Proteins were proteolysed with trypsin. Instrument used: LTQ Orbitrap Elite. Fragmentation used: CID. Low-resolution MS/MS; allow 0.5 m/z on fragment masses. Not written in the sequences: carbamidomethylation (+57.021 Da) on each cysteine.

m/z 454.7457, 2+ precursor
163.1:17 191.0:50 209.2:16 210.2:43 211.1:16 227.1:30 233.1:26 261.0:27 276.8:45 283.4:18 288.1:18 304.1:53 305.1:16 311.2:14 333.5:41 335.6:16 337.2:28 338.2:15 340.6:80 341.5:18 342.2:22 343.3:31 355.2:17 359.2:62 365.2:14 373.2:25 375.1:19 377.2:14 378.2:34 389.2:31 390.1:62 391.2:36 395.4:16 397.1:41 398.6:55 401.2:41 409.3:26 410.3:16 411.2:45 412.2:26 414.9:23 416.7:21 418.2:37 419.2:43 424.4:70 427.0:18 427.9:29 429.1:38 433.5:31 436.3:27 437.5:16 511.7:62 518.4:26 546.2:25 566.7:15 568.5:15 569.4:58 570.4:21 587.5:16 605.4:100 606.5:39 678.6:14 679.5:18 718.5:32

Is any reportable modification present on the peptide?
Yes. Modification list: carbamylation on the N-terminus.

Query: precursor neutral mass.
Taking the proton mass 1.00728 off the m/z and then multiplying by 2 gives 907.477 Da.

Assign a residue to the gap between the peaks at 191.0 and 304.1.
The match is leucine or isoleucine (L/I): gap 113.1, residue mass 113.1.

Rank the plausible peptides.
(carb)-FISETLR (prob. 0.85) or anything else (prob. 0.15)

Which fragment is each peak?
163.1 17 a1
191.0 50 b1
209.2 16 none
210.2 43 none
211.1 16 none
227.1 30 none
233.1 26 none
261.0 27 none
276.8 45 none
283.4 18 none
288.1 18 y2
304.1 53 b2
305.1 16 none
311.2 14 none
333.5 41 none
335.6 16 none
337.2 28 none
338.2 15 none
340.6 80 none
341.5 18 none
342.2 22 none
343.3 31 none
355.2 17 none
359.2 62 none
365.2 14 none
373.2 25 b3-H2O
375.1 19 none
377.2 14 none
378.2 34 none
389.2 31 y3
390.1 62 none
391.2 36 none
395.4 16 none
397.1 41 none
398.6 55 none
401.2 41 none
409.3 26 none
410.3 16 none
411.2 45 none
412.2 26 none
414.9 23 none
416.7 21 none
418.2 37 none
419.2 43 none
424.4 70 none
427.0 18 none
427.9 29 none
429.1 38 none
433.5 31 none
436.3 27 none
437.5 16 none
511.7 62 none
518.4 26 y4
546.2 25 none
566.7 15 none
568.5 15 none
569.4 58 none
570.4 21 none
587.5 16 none
605.4 100 y5
606.5 39 y5 isotope
678.6 14 none
679.5 18 none
718.5 32 y6